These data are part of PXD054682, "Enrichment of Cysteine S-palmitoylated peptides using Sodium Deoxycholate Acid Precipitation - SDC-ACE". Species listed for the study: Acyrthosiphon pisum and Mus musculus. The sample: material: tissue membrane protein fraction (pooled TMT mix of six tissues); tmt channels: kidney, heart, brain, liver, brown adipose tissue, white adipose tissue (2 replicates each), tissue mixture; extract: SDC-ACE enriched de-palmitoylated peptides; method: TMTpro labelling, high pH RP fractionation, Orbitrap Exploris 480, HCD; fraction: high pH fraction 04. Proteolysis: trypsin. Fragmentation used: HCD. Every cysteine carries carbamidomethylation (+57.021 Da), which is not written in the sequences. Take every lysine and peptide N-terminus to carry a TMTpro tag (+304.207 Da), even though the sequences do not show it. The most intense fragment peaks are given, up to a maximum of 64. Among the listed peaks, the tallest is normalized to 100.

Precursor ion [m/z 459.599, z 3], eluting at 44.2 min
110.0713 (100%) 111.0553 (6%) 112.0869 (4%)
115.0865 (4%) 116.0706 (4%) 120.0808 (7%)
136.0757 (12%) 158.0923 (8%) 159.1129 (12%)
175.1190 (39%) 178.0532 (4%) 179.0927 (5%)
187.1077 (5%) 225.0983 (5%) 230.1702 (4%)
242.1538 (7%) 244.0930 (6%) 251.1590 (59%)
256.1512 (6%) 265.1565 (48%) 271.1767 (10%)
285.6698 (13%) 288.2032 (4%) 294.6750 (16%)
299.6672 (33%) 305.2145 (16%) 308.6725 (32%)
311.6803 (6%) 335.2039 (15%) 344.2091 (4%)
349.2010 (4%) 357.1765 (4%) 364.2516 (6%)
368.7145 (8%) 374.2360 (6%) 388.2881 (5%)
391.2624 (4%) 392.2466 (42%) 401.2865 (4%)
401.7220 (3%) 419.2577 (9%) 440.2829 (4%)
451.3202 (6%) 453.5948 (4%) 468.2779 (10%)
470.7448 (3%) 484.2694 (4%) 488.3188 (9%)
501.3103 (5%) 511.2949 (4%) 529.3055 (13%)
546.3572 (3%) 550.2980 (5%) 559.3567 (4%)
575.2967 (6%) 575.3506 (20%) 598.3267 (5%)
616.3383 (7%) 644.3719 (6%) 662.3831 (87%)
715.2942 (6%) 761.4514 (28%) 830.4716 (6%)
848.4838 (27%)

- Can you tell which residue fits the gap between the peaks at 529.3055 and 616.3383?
  The interval measures 87.0328 and matches serine (S), residue mass 87.0320.

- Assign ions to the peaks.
  110.0713: Imm-H | 112.0869: Imm-R-NH3 | 158.0923: y1-NH3 | 159.1129: internal SV-CO | 175.1190: y1 | 187.1077: internal SV | 225.0983: internal HS | 256.1512: b2-H2O(2+) | 265.1565: b2(2+) | 271.1767: y2-NH3 | 288.2032: y2 | 299.6672: b3-H2O(2+) | 305.2145: tag ion | 308.6725: b3(2+) | 349.2010: b4-H2O(2+) | 364.2516: a1 | 392.2466: b1 | 401.2865: y3 | 401.7220: b5(2+) | 453.5948: prec-H2O(3+) | 484.2694: y9-H2O(2+) | 488.3188: y4 | 501.3103: a2 | 511.2949: b2-H2O | 529.3055: b2 | 575.3506: y5 | 598.3267: b3-H2O | 616.3383: b3 | 644.3719: y6-H2O | 662.3831: y6 | 761.4514: y7 | 830.4716: y8-H2O | 848.4838: y8

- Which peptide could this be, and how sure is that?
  {"SHSVSSSILR": "confident, 99%"}

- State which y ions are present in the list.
  y1, y2, y3, y4, y5, y6, y7 and y8.

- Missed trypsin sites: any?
  Missed sites: 0.

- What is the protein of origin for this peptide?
  Serine/threonine-protein phosphatase 6 regulatory subunit 2 (Ppp6r2, Q8R3Q2, Mus musculus), residues 297 to 306.

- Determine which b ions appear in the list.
  b1, b2, b3 and b5.